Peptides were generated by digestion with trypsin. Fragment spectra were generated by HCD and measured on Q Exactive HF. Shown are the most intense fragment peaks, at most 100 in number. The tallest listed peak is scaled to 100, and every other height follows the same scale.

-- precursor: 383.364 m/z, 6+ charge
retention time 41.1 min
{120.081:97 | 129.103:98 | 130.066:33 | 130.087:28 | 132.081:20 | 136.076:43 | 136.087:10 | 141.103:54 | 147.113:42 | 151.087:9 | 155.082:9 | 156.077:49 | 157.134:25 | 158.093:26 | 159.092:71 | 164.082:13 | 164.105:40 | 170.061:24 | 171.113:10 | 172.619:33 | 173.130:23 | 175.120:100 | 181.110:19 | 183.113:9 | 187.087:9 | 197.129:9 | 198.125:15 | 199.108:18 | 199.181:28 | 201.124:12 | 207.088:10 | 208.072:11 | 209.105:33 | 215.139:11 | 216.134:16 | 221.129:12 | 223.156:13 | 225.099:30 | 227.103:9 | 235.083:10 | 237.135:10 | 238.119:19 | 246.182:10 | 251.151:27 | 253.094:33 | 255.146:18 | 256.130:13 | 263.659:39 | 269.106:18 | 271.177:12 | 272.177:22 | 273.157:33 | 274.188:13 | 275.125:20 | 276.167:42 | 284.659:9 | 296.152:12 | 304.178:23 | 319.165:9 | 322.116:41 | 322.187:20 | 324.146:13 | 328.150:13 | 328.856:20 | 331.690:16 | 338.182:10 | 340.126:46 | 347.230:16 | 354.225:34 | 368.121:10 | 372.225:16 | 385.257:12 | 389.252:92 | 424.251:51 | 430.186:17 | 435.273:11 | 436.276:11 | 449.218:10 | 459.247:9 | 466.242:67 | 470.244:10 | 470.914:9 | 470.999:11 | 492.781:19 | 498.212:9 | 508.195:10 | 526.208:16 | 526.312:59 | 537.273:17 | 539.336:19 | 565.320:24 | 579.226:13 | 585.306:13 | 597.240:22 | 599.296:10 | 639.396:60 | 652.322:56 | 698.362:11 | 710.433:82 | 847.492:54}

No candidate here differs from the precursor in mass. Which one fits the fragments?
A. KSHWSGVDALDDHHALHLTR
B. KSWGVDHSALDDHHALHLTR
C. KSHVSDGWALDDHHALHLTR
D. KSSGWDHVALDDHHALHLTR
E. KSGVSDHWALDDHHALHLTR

Option E. Count of matched b and y ions: 13 for A, 13 for B, 13 for C, 13 for D and 15 for E.

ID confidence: very strong, 99%
Assigned peaks: 158.09 (y1-NH3) | 159.09 (W immonium) | 175.12 (y1) | 198.13 (b2-H2O) | 199.11 (b2-NH3) | 216.13 (b2) | 221.13 (b5-H2O(2+)) | 255.15 (b3-H2O) | 256.13 (b3-NH3) | 263.66 (y4(2+)) | 273.16 (b3) | 276.17 (y2) | 322.12 (int(SDH-H2O)) | 322.19 (int(HAL)) | 328.86 (y8(3+)) | 340.13 (int(SDH)) | 368.12 (int(DDH)) | 372.23 (b4) | 389.25 (y3) | 424.25 (y7(2+)) | 435.27 (int(ALHL)) | 449.22 (b8(2+)) | 459.25 (int(HHAL)) | 492.78 (y8(2+)) | 526.21 (int(SDHW)) | 526.31 (y4) | 599.30 (y10-NH3(2+)) | 639.40 (y5) | 710.43 (y6) | 847.49 (y7)